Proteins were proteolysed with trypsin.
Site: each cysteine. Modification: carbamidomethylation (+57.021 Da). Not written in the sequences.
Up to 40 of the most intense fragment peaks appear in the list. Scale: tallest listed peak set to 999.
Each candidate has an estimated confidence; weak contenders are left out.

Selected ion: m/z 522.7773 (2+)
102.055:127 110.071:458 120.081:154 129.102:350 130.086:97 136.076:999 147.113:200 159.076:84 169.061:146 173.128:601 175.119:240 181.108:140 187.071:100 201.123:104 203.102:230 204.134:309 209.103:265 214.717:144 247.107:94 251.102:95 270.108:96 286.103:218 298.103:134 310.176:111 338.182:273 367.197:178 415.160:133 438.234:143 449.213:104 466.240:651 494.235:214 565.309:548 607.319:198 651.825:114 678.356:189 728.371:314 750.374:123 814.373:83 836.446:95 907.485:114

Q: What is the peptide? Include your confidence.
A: HADVAIAYGK - 99%

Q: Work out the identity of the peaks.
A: [(110.071, "H immonium"), (129.102, "y1-H2O"), (130.086, "y1-NH3"), (136.076, "Y immonium"), (147.113, "y1"), (159.076, "AD-CO internal"), (181.108, "a2"), (187.071, "AD internal"), (204.134, "y2"), (209.103, "b2"), (367.197, "y3"), (438.234, "y4"), (466.240, "a5"), (494.235, "b5"), (607.319, "b6"), (678.356, "b7"), (836.446, "y8"), (907.485, "y9")]

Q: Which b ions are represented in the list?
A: b2, b5, b6 and b7.